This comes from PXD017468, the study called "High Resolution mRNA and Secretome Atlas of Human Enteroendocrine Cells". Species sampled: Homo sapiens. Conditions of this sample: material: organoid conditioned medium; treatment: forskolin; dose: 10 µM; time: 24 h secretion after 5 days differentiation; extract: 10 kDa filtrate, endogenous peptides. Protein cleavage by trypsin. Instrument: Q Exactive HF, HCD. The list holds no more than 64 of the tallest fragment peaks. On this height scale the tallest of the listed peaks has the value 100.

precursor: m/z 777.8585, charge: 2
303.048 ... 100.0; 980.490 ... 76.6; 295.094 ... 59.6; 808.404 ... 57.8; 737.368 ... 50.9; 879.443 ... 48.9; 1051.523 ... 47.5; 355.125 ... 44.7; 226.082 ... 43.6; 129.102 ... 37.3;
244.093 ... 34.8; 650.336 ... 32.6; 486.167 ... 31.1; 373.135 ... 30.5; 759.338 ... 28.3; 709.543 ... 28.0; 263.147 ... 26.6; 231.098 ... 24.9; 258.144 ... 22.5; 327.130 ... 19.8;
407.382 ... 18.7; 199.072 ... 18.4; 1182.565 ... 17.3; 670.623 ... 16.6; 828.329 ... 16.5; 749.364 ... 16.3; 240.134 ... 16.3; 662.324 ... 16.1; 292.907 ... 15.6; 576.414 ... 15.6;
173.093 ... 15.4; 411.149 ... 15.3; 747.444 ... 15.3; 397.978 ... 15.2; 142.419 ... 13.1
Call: ENEMATAASSSSLEK - 99%
Modifications: none
Formula: C61H103N17O28S
Error: +9.3 ppm
Explained intensity: 54%
Cleavages seen: 8 of 14
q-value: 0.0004
Neutral mass: 1553.702 Da
Peptide ends: one end was not made by the enzyme
Peak annotations: 129.102 is y1-H2O, 173.093 is internal-AT, 226.082 is b2-H2O, 244.093 is b2, 258.144 is y2-H2O, 355.125 is b3-H2O, 373.135 is b3, 486.167 is b4-H2O, 650.336 is y6, 737.368 is y7, 808.404 is y8, 879.443 is y9, 980.490 is y10, 1051.523 is y11, 1182.565 is y12